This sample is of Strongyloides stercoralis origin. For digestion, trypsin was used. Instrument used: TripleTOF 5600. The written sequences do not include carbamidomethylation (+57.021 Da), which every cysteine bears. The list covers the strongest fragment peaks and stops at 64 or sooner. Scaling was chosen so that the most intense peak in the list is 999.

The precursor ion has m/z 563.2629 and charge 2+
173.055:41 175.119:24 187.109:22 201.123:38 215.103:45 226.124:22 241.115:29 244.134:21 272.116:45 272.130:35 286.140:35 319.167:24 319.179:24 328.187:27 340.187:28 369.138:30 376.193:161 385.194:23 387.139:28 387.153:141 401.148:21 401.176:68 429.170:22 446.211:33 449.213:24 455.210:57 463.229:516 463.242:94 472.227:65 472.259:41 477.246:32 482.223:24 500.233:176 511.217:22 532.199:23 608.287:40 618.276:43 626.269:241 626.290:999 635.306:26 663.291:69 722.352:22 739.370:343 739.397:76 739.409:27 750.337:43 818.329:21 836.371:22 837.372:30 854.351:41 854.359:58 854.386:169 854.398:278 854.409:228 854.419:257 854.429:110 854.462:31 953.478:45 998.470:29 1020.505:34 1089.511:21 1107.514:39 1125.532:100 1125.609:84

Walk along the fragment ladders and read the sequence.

The precursor sits at m/z 563.2629 with charge 2+, so the neutral mass is 1124.511 Da.

y-ion series, C-terminus onward, starting at 19.018 (water plus a proton):
y1 175.119: +156.101 = R
y3 319.167: +144.048 = possibly G + S
y4 376.193: +57.026 = G
y5 463.229: +87.036 = S
y6 626.290: +163.061 = Y
y7 739.370: +113.080 = L/I
y8 854.398: +115.028 = D
y9 953.478: +99.080 = V
Subtract the last y ion from the whole peptide (MH+): 172.04 = possibly D + G

b-ion series, N-terminus onward, starting at 1.007 (a proton):
b2 173.055: +172.048 = possibly D + G
b4 387.153: +214.098 = possibly D + V
b5 500.233: +113.080 = L/I
b6 663.291: +163.058 = Y
b7 750.337: +87.046 = S

Result: [172.048 Da]VDLYSG[144.048 Da]R, incomplete where a mass is shown. I and L are not distinguished.

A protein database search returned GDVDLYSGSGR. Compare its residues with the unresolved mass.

172.048 = GD (calculated 172.048)
144.048 = SG (calculated 144.053)
Its calculated mass is 1124.510 Da, and the precursor gives 1124.511.

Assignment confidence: firm
Labelled peaks: 173.06 is b2 | 175.12 is y1 | 187.11 is internal-DV-CO | 215.10 is internal-DV | 319.17 is y3 | 328.19 is internal-VDL | 369.14 is b4-H2O | 376.19 is y4 | 387.15 is b4 | 463.23 is y5 | 477.25 is y9^2 | 482.22 is b5-H2O | 500.23 is b5 | 608.29 is y6-H2O | 626.29 is y6 | 635.31 is a6 | 663.29 is b6 | 722.35 is y7-NH3 | 739.37 is y7 | 750.34 is b7 | 837.37 is y8-NH3 | 854.40 is y8 | 953.48 is y9